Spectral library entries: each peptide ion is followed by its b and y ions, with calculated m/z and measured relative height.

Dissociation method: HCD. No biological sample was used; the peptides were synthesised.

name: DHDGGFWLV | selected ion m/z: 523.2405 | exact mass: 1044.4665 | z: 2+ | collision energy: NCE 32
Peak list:
(815.311 1000) (b7)
(629.231 930) (b6)
(118.086 250) (y1)
(231.170 240) (y2)
(482.163 200) (b5)
(928.395 160) (b8)
(253.093 130) (b2)
(408.159 90) (b7++)
(368.120 70) (b3)

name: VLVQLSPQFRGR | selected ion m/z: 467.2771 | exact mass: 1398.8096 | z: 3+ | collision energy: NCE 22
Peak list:
(594.336 1000) (y10++)
(544.802 540) (y9++)
(480.772 280) (y8++)
(213.160 240) (b2)
(424.230 120) (y7++)
(650.878 110) (y11++)
(312.228 40) (b3)
(380.714 20) (y6++)
(440.287 10) (b4)

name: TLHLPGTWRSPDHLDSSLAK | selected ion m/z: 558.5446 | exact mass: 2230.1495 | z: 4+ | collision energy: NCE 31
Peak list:
(589.632 1000) (y16+++)
(883.945 800) (y16++)
(352.198 660) (b3)
(620.325 480) (y6)
(147.113 350) (y1)
(627.327 270) (y17+++)
(733.409 250) (y7)
(835.418 230) (y15++)
(681.352 220) (b12++)
(465.282 200) (b4)
(215.139 160) (b2)
(218.150 160) (y2)
(435.738 130) (y8++)
(557.281 120) (y15+++)
(673.013 110) (y18+++)
(749.881 110) (b13++)
(576.294 100) (b15+++)
(870.468 90) (y8)
(500.257 70) (b13+++)
(605.304 70) (b16+++)
(634.315 60) (b17+++)
(756.384 60) (y13++)
(806.908 60) (y14++)
(538.274 50) (y14+++)
(331.234 40) (y3)
(418.266 40) (y4)
(940.487 40) (y17++)
(253.153 20) (y5++)
(585.293 20) (y11++)
(663.344 20) (y12++)
(806.423 20) (b14++)

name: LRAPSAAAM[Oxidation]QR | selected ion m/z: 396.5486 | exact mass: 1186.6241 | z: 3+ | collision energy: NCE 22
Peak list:
(521.250 1000) (y4)
(596.352 880) (b6)
(450.213 570) (y3)
(592.287 500) (y5)
(296.647 400) (y5++)
(525.314 330) (b5)
(334.198 320) (b7++)
(667.389 310) (b7)
(261.129 290) (y4++)
(298.679 200) (b6++)
(303.178 200) (y2)
(341.230 90) (b3)
(663.324 90) (y6)
(332.166 80) (y6++)
(369.716 80) (b8++)
(263.161 70) (b5++)
(225.610 60) (y3++)
(175.119 50) (y1)
(537.777 50) (y10++)
(738.426 50) (b8)
(219.645 20) (b4++)
(270.192 20) (b2)
(443.234 20) (b9++)
(750.356 20) (y7)